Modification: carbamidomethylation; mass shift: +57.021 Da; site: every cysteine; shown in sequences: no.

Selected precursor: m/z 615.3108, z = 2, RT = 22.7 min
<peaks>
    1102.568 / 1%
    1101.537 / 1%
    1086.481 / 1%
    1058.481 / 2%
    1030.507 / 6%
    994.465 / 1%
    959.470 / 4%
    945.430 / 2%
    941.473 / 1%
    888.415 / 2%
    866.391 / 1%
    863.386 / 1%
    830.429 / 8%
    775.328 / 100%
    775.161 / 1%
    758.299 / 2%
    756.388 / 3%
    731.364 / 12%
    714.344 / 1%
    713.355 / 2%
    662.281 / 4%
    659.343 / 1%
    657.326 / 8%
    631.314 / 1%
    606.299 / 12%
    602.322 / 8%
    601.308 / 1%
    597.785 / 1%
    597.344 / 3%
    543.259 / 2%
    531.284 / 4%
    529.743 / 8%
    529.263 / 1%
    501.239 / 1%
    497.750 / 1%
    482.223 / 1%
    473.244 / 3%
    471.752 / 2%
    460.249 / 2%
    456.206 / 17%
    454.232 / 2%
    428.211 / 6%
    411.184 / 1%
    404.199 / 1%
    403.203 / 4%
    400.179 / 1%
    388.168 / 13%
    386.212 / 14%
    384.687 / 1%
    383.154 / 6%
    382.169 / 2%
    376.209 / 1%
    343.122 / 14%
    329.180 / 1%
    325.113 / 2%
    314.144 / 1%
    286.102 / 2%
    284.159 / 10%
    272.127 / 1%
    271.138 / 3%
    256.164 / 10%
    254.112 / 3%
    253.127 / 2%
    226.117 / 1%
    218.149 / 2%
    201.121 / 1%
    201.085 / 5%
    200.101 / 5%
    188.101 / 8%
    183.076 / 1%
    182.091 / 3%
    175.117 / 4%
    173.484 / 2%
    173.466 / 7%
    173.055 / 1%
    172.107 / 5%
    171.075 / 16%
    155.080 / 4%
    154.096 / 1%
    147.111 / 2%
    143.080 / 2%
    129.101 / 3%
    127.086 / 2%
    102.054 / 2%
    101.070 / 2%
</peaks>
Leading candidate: QAAEVEAANQAK
Confidence: high
Modifications: none | Elemental formula: C50H84N16O20 | Calculated monoisotopic mass: 1228.6048 Da | Intensity explained: 25% | Bonds covered: 10 of 11 | Order not shown by the fragments: N9-Q10
What each peak is: 606.299 (precursor-H2O(2+)); 731.364 (y7); 602.322 (y6); 830.429 (y8); 1030.507 (y10); 383.154 (b4-NH3); 172.107 (a2); 200.101 (b2); 959.470 (y9); 531.284 (y5); 129.101 (y1-H2O); 271.138 (b3); 254.112 (b3-NH3); 182.091 (b2-H2O); 460.249 (y4); 382.169 (b4-H2O); 218.149 (y2); 102.054 (E immonium); 101.070 (a1); 253.127 (b3-H2O); 147.111 (y1); 713.355 (y7-H2O); 201.121 (y2-NH3); 482.223 (b5-NH3); 329.180 (y3-NH3); 1101.537 (y11); 183.076 (b2-NH3); 866.391 (b9-H2O); 314.144 (ANQ internal); 400.179 (b4)
Likely also present: TRKPNPGSSCVGVDPNR, charge 3, m/z 614.31; its peaks: 175.117 (y1); 386.212 (y3); 501.239 (y4); 597.344 (b5); 657.326 (y6); 756.388 (y7)

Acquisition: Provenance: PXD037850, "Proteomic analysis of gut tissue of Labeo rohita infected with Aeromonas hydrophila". The sample material stems from Labeo rohita. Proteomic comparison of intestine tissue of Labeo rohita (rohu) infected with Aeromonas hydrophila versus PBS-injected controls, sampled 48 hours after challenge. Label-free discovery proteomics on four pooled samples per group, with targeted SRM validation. The sample: material: intestine tissue; treatment: vehicle (PBS injection); time: 48 hours post infection. Protease used: trypsin. Recorded with HCD fragmentation (instrument: Orbitrap Fusion).